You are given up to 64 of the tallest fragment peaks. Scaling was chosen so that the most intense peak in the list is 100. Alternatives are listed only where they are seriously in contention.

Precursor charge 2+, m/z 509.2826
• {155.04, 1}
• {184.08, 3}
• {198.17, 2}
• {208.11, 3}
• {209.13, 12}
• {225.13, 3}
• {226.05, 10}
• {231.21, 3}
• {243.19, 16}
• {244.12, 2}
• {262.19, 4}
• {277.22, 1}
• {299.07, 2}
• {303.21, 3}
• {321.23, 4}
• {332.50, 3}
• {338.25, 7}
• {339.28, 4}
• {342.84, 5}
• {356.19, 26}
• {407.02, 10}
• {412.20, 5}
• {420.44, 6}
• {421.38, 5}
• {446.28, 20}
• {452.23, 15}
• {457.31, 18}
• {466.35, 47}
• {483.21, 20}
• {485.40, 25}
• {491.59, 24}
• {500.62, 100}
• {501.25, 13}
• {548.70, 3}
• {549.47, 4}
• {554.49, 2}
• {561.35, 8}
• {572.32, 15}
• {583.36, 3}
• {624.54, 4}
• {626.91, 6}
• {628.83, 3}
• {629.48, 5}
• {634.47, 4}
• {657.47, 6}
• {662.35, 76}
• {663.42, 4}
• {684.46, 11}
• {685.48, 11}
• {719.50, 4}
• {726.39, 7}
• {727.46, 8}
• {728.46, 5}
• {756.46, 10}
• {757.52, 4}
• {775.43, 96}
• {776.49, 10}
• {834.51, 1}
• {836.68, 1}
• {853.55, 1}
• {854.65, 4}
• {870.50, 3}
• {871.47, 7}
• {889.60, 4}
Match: NKITDAIDK (confidence 0.99)
Modified residues: none | Monoisotopic mass: 1016.5502 Da | Precursor mass error: +0.4 ppm | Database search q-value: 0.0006 | Observed mass: 1016.551 Da
Assignments: b2-H2O 225.13, b2-NH3 226.05, b2 243.19, y2 262.19, b3-H2O 338.25, b3 356.19, y4 446.28, y8(2+) 452.23, b4 457.31, p-H2O(2+) 500.62, p-NH3(2+) 501.25, y5 561.35, b5 572.32, y6 662.35, y6+i 663.42, b7 756.46, y7 775.43, y7+i 776.49, b8-H2O 853.55, b8 871.47

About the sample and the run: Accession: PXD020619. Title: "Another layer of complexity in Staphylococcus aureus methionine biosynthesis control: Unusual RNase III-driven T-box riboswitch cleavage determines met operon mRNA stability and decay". organism=Staphylococcus aureus subsp. aureus str. Newman. Experimental condition: strain: Newman; material: cells; medium: chemically defined medium without methionine; treatment: methionine addition after methionine deprivation; dose: 10 mM methionine. Protease used: trypsin. Low-resolution MS/MS; allow 0.5 m/z on fragment masses.